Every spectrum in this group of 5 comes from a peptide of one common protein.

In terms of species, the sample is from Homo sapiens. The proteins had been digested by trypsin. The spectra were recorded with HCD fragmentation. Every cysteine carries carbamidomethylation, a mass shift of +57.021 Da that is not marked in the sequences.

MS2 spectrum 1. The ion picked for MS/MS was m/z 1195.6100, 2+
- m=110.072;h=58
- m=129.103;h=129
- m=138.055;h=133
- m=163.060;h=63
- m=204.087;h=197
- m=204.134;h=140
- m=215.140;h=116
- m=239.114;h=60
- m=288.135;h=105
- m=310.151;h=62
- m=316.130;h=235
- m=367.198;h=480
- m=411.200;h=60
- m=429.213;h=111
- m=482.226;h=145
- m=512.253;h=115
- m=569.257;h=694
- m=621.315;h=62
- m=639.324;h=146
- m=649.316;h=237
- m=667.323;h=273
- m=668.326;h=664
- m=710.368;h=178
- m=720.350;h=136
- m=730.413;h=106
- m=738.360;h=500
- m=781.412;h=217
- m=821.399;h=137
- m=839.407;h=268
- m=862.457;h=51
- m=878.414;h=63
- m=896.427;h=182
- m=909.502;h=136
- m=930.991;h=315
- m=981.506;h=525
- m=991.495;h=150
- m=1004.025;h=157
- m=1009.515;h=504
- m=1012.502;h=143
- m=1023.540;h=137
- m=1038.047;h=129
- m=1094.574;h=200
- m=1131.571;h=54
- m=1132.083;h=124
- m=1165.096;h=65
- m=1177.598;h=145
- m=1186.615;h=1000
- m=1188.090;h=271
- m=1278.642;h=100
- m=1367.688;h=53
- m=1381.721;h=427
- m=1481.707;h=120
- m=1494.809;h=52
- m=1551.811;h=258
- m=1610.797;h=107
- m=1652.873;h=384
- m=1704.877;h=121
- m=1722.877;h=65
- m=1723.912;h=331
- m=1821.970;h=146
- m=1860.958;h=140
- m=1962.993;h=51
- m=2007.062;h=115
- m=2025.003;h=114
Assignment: EWITHATGIWTANKIVSDYGK, 99%
Annotation: 110.07: imm(H), 129.10: y1-H2O, 204.13: y2, 215.14: internal IT, 239.11: internal TH, 288.14: a2, 310.15: internal THA, 316.13: b2, 367.20: y3, 411.20: b3-H2O, 429.21: b3, 482.23: y4, 512.25: b4-H2O, 569.26: y5, 639.32: a5, 649.32: b5-H2O, 667.32: b5, 668.33: y6, 710.37: a6, 720.35: b6-H2O, 738.36: b6, 781.41: y7, 821.40: b7-H2O, 839.41: b7, 862.46: y16^2+, 878.41: b8-H2O, 896.43: b8, 909.50: y8, 930.99: y17^2+, 981.51: y18^2+, 991.50: b9-H2O, 1009.52: b9, 1012.50: b18^2+, 1023.54: y9, 1038.05: y19^2+, 1094.57: y10, 1177.60: b10-H2O, 1186.62: precursor-H2O^2+, 1278.64: b11-H2O, 1367.69: b12, 1381.72: y12, 1481.71: b13, 1494.81: y13, 1551.81: y14, 1652.87: y15, 1704.88: b15-H2O, 1722.88: b15, 1723.91: y16, 1821.97: b16, 1860.96: y17

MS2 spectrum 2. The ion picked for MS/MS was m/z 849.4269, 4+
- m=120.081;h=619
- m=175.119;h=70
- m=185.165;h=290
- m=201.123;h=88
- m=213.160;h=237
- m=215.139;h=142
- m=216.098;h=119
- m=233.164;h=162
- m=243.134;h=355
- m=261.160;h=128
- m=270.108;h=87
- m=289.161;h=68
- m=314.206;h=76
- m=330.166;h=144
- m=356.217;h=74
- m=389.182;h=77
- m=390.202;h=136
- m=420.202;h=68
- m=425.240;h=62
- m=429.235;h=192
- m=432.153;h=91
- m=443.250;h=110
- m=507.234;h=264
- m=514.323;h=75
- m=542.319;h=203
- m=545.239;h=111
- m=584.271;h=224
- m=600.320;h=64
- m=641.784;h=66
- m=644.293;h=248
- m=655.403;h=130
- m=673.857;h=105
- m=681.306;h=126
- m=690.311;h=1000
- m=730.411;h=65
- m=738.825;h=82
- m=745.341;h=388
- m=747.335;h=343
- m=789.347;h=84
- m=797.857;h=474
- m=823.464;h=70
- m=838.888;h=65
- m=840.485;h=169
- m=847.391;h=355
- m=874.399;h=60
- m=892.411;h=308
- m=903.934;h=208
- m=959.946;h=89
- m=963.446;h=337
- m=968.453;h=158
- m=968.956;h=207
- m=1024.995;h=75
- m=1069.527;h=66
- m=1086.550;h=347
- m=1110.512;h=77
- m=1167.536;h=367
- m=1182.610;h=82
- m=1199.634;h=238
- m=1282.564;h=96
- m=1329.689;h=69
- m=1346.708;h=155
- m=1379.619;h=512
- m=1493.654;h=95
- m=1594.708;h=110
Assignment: VLTDILNAMDIFIELVTNPDGFAFTHSMNR, 99%
Annotation: 120.08: imm(F), 175.12: y1, 185.17: a2, 201.12: internal VT, 213.16: b2, 215.14: internal LT, 216.10: internal TN, 233.16: internal IF-CO, 243.13: internal IE, 261.16: internal IF, 270.11: internal PDG, 289.16: y2, 314.21: b3, 330.17: internal LTD, 356.22: internal IEL, 390.20: internal FIE, 420.20: y3, 429.24: b4, 432.15: internal NAMD, 443.25: internal LTDI, 507.23: y4, 514.32: a5, 542.32: b5, 584.27: y10^2+, 641.78: y11^2+, 644.29: y5, 655.40: b6, 681.31: y12-H2O^2+, 690.31: y12^2+, 738.83: y13-NH3^2+, 745.34: y6, 747.34: y13^2+, 789.35: y14-NH3^2+, 797.86: y14^2+, 823.46: b8-NH3, 840.49: b8, 847.39: y15^2+, 874.40: y7-H2O, 892.41: y7, 903.93: y16^2+, 959.95: y17-NH3^2+, 963.45: y8, 968.45: y17^2+, 968.96: y17^2+ iso1, 1025.00: y18^2+, 1069.53: b10-NH3, 1086.55: b10, 1110.51: y9, 1167.54: y10, 1182.61: b11-NH3, 1199.63: b11, 1282.56: y11, 1346.71: b12, 1379.62: y12, 1493.65: y13, 1594.71: y14

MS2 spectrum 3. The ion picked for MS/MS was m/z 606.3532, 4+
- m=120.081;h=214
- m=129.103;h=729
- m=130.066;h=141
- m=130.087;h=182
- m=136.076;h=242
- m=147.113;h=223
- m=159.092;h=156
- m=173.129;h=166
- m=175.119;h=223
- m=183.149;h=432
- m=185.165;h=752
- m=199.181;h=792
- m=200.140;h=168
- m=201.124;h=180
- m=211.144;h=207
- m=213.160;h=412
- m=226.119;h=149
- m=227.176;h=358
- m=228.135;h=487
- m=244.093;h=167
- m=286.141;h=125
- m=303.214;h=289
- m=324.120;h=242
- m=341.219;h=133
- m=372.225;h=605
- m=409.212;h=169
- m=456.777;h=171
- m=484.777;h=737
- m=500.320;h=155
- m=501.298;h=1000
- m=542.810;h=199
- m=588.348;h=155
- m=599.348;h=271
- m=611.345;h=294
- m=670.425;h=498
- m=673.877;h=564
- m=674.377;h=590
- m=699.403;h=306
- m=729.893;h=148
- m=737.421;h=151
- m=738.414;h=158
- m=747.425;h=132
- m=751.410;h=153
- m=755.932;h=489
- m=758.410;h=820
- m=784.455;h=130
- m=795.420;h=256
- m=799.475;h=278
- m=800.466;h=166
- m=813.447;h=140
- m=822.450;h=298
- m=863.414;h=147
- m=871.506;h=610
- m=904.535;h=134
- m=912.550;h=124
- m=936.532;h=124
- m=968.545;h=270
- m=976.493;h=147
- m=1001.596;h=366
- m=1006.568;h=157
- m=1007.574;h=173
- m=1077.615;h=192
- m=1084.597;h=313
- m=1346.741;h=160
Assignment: VLAKDEKQLSLLGDLEGLKPQK, 99%
Annotation: 129.10: y1-H2O, 130.09: y1-NH3, 147.11: y1, 185.17: a2, 213.16: b2, 286.14: internal LGD, 372.23: y3, 456.78: y8^2+, 500.32: y4, 542.81: y10^2+, 599.35: y11^2+, 670.43: y6, 699.40: y13^2+, 737.42: y20^3+, 747.43: b14-NH3^2+, 755.93: b14^2+, 784.46: b7, 799.48: y7, 912.55: y8, 1084.60: y10

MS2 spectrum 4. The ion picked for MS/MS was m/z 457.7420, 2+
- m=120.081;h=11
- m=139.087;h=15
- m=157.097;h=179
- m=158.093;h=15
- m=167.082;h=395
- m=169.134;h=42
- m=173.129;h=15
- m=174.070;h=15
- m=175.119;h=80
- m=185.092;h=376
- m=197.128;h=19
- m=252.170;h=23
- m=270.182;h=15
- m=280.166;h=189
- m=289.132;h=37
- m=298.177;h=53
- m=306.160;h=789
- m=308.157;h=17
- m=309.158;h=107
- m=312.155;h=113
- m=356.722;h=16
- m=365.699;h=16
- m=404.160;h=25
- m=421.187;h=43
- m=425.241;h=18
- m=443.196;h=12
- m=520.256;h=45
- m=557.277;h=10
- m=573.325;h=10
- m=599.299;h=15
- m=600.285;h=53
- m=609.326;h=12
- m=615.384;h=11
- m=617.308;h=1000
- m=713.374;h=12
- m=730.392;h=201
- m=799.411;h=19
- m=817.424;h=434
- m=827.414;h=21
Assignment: PSLPVDMR, 99%
Annotation: 157.10: a2, 158.09: y1-NH3, 167.08: b2-H2O, 169.13: internal PV-CO, 175.12: y1, 185.09: b2, 197.13: internal PV, 270.18: a3, 280.17: b3-H2O, 289.13: y2-NH3, 298.18: b3, 306.16: y2, 309.16: y5^2+, 312.16: internal PVD, 365.70: y6^2+, 404.16: y3-NH3, 421.19: y3, 425.24: internal LPVD, 443.20: internal PVDM, 520.26: y4, 599.30: y5-H2O, 600.29: y5-NH3, 609.33: b6, 617.31: y5, 730.39: y6, 799.41: y7-H2O, 817.42: y7

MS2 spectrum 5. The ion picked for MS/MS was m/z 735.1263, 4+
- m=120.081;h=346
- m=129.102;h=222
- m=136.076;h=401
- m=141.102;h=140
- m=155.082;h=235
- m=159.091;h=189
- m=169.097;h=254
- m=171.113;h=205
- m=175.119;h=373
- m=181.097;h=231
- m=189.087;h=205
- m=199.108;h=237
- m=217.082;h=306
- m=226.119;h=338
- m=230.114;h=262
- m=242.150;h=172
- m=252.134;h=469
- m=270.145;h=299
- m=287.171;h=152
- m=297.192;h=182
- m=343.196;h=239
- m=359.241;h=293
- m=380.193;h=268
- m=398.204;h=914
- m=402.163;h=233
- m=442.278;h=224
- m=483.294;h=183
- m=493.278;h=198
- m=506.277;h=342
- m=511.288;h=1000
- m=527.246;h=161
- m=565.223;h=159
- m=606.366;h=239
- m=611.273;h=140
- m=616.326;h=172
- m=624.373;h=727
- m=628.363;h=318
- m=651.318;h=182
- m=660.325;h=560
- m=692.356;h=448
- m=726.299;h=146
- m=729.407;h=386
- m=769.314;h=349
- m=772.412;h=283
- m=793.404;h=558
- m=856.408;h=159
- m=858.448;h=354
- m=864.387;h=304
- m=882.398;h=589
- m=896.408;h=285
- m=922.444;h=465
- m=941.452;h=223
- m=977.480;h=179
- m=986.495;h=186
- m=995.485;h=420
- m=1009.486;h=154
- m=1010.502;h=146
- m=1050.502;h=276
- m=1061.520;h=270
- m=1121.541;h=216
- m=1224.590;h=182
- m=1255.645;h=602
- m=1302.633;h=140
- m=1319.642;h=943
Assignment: DTGQYGFLLPATQIIPTAQETWM[Oxidation]ALR, 99%
Annotation: 120.08: imm(F), 136.08: imm(Y), 141.10: internal PA-CO, 159.09: imm(W), 169.10: internal PA, 171.11: internal PT-CO, 175.12: y1, 181.10: internal PT-H2O, 189.09: a2, 199.11: internal PT, 217.08: b2, 230.11: internal TQ, 242.15: internal QI, 252.13: internal PAT-H2O, 270.15: internal PAT, 343.20: internal TQI, 359.24: y3, 398.20: internal PATQ, 402.16: b4, 442.28: y4-CH4SO, 506.28: y4, 511.29: internal PATQI, 527.25: internal PTAQE, 565.22: b5, 624.37: internal PATQII, 651.32: y11-H2O^2+, 660.33: y11^2+, 692.36: y5, 729.41: y6-CH4SO, 769.31: b7, 793.40: y6, 858.45: y7-CH4SO, 864.39: b8-H2O, 882.40: b8, 922.44: y7, 977.48: b9-H2O, 995.49: b9, 1050.50: y8, 1121.54: y9, 1255.65: y11-CH4SO, 1319.64: y11

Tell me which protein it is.
Carboxypeptidase A5 (CPA5, Q8WXQ8).

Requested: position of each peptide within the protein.
VLAKDEKQLSLLGDLEGLKPQK (45-66), PSLPVDMR (76-83), EWITHATGIWTANKIVSDYGK (199-219), VLTDILNAMDIFIELVTNPDGFAFTHSMNR (222-251), DTGQYGFLLPATQIIPTAQETWMALR (400-425).

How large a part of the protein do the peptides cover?
107/436 residues (25%).